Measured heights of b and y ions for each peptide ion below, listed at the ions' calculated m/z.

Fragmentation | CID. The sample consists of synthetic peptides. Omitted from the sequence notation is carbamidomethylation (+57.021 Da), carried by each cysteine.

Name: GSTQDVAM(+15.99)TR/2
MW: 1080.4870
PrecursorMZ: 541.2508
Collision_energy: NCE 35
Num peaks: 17
175.1190 3 y1
276.1666 21 y2
374.1670 4 b4
418.7002 12 y7++
423.2020 32 y3
469.2240 48 y8++
489.1940 15 b5
494.2391 100 y4
512.7401 3 y9++
588.2624 41 b6
593.3076 27 y5
659.2995 13 b7
708.3345 53 y6
806.3349 17 b8
836.3931 15 y7
907.3826 8 b9
937.4407 1 y8

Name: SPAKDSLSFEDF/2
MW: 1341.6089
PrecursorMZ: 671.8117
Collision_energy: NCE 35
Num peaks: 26
256.1292 2 b3
281.1132 10 y2
293.6452 3 b6++
384.2242 3 b4
393.7032 1 b8++
410.1558 5 y3
467.2375 2 b9++
499.2511 4 b5
531.7587 10 b10++
544.2507 2 y9++
557.2242 11 y4
579.7693 20 y10++
586.2831 4 b6
589.2722 100 b11++
628.2957 9 y11++
644.2562 22 y5
699.3672 22 b7
757.3403 3 y6
786.3992 15 b8
844.3723 2 y7
933.4677 16 b9
959.3993 2 y8
1062.5103 22 b10
1087.4943 2 y9
1158.5314 3 y10
1177.5371 7 b11

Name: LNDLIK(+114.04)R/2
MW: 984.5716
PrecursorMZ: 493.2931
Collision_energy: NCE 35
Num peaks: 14
175.1190 13 y1
228.1343 29 b2
322.2161 1 y4++
343.1612 57 b3
379.7296 4 y5++
417.2568 85 y2
436.7511 74 y6++
456.2453 35 b4
530.3409 94 y3
569.3293 16 b5
643.4250 43 y4
758.4519 100 y5
811.4672 17 b6
872.4948 13 y6

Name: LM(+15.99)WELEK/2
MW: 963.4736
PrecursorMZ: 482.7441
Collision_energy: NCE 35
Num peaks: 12
147.1128 2 y1
261.1267 20 b2
276.1554 3 y2
389.2395 6 y3
426.2020 8 y6++
447.2061 4 b3
518.2820 4 y4
576.2487 4 b4
689.3327 2 b5
704.3614 100 y5
818.3753 4 b6
851.3968 8 y6

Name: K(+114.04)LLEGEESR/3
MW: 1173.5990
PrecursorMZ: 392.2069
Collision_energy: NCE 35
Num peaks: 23
175.1190 16 y1
196.1004 6 y3++
235.1603 19 b3++
260.6217 7 y4++
262.1510 100 y2
289.1324 60 y5++
299.6816 35 b4++
328.1923 25 b5++
353.6537 29 y6++
356.2292 63 b2
410.1958 35 y7++
457.2349 34 b7++
466.7378 2 y8++
469.3133 49 b3
500.7509 4 b8++
520.2361 16 y4
577.2576 57 y5
598.3559 55 b4
655.3774 14 b5
706.3002 17 y6
784.4199 7 b6
819.3843 7 y7
932.4683 2 y8

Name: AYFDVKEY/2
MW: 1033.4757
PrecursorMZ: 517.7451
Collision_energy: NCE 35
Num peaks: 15
182.0812 12 y1
235.1077 30 b2
311.1237 3 y2
382.1761 11 b3
400.6949 15 y6++
427.2082 14 b7++
439.2187 15 y3
482.2266 11 y7++
497.2031 7 b4
538.2871 10 y4
596.2715 13 b5
653.3141 29 y5
724.3665 5 b6
800.3825 100 y6
853.4091 20 b7

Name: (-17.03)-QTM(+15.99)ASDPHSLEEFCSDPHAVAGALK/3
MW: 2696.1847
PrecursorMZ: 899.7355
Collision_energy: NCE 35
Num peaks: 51
360.1224 11 b3
383.7321 6 y8++
388.2554 8 y4
431.1595 8 b4
432.2585 35 y9++
459.2926 5 y5
489.7720 2 y10++
518.1915 3 b5
533.2880 2 y11++
558.3610 10 y6
613.3033 6 y12++
629.3981 12 y7
633.2184 2 b6
663.2693 2 b12++
686.8375 9 y13++
730.2712 1 b7
736.8035 1 b13++
751.3588 5 y14++
766.4570 5 y8
815.8801 8 y15++
816.8189 2 b14++
860.3349 1 b15++
863.5098 31 y9
867.3301 14 b8
872.4222 16 y16++
915.9382 7 y17++
917.8484 1 b16++
954.3622 2 b9
966.3748 2 b17++
978.5367 5 y10
984.4677 8 y18++
1032.9940 100 y19++
1034.9042 3 b18++
1065.5687 9 y11
1067.4463 3 b10
1070.4227 5 b19++
1090.5074 11 y20++
1119.9569 6 b20++
1134.0236 4 y21++
1155.4756 7 b21++
1169.5421 9 y22++
1183.9862 2 b22++
1196.4888 6 b11
1219.5048 8 b23++
1225.5994 8 y12
1276.0469 9 b24++
1325.5314 7 b12
1372.6678 3 y13
1472.5999 3 b13
1501.7104 1 y14
1834.6895 11 b16

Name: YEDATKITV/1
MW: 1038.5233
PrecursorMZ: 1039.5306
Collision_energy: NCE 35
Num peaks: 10
408.1401 4 b3
460.3130 4 y4
479.1772 3 b4
561.3607 3 y5
580.2249 12 b5
632.3978 3 y6
708.3199 17 b6
747.4247 5 y7
821.4039 100 b7
922.4517 30 b8

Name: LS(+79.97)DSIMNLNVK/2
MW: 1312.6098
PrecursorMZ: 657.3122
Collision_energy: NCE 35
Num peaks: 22
246.1812 13 y2
281.0897 16 b2
294.1792 11 y5++
360.2242 21 y3
396.1166 5 b3
416.2415 2 y7++
459.7575 6 y8++
473.3082 19 y4
483.1487 23 b4
587.3511 68 y5
596.2327 9 b5
600.7701 69 y10++
718.3916 100 y6
727.2732 10 b6
831.4757 23 y7
841.3162 13 b7
918.5077 13 y8
954.4002 12 b8
1033.5347 9 y9
1068.4431 8 b9
1167.5116 18 b10
1200.5330 2 y10